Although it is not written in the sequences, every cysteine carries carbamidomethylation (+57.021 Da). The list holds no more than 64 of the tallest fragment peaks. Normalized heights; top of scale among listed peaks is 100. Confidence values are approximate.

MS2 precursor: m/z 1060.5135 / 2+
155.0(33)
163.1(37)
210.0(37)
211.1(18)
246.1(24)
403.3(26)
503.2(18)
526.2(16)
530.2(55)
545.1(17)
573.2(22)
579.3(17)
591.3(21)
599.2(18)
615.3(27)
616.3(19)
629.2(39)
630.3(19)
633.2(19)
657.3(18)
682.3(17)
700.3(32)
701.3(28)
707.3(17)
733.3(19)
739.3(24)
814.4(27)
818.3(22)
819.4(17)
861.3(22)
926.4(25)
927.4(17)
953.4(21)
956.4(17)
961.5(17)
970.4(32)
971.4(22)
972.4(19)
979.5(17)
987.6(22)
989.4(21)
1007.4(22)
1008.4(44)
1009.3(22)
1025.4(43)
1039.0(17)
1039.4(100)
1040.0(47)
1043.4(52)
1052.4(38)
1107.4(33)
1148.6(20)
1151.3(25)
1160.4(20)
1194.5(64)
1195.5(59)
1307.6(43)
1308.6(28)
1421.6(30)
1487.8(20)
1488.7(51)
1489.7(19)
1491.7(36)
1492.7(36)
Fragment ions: 163.1 [a1], 246.1 [y2], 530.2 [b4], 629.2 [b5], 630.3 [b5 M+1], 682.3 [b6-H2O], 700.3 [b6], 733.3 [y6], 861.3 [y7], 926.4 [b8], 927.4 [b8 M+1], 956.4 [y17-H2O^2+], 1008.4 [y8], 1009.3 [y8 M+1], 1052.4 [p-NH3^2+], 1107.4 [y9], 1194.5 [y10], 1195.5 [y10 M+1], 1307.6 [y11], 1308.6 [y11 M+1], 1491.7 [y13], 1492.7 [y13 M+1]
Suggested sequence: (+43.01)-FSDHVALLSVFQAWDDAR
Assignment confidence: 80%
Precursor neutral mass: 2119.012 Da

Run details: Sample from Homo sapiens. enzyme=trypsin. The mass spectrometer used was Orbitrap Fusion Lumos, with HCD as the fragmentation method. MS2 resolution: low (0.5 m/z tolerance).